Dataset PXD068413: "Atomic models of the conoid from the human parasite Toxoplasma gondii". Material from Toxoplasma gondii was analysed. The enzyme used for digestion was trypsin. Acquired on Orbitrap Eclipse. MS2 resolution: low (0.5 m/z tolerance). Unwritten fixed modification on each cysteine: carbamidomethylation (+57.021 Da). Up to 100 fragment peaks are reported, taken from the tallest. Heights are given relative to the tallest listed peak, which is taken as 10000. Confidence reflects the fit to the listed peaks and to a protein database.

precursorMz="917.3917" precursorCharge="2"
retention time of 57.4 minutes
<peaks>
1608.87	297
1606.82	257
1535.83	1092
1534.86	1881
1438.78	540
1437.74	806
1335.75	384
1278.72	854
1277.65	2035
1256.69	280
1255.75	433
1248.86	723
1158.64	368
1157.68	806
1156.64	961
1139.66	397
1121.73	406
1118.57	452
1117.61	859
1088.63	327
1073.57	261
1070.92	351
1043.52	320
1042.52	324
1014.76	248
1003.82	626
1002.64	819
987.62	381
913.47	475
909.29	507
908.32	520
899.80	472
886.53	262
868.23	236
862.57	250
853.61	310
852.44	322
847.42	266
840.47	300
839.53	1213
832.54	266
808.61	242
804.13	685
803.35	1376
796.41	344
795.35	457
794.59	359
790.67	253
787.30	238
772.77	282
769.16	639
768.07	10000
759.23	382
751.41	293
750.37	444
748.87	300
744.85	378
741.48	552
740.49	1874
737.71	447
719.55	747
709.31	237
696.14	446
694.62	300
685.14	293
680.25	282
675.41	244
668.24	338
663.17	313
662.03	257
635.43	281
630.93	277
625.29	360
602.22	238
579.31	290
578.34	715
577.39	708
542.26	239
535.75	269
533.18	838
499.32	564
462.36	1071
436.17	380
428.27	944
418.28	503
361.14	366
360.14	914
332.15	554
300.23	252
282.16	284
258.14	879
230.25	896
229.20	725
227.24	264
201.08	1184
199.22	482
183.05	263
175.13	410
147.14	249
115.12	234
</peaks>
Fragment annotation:
ion	m/z
y1	175.13
y4	462.36
y5	577.39
y6	740.49
y7	839.53
y8	1002.64
y9	1117.61
y10	1277.65
y11	1437.74
y12	1534.86
y12^2	768.07
y13^2	803.35
b2	229.20
b3	300.23
b3-H2O	282.16
a2	201.08
y6 isotope	741.48
y7 isotope	840.47
y8 isotope	1003.82
y9 isotope	1118.57
y10 isotope	1278.72
y11 isotope	1438.78
y12 isotope	1535.83
Ranking:
#1 EVAPCCDYVYDSSLR (near certain)
Mods: only the fixed ones; Molecular formula: C77H116N20O28S2; Theoretical neutral mass: 1832.7709 Da; Error: -1.1 ppm; Share of listed intensity explained: 49%; Bonds covered: 11 of 14; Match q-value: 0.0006; Species: Toxoplasma gondii; Residues whose order the peaks leave open: E1-V2, S12-L14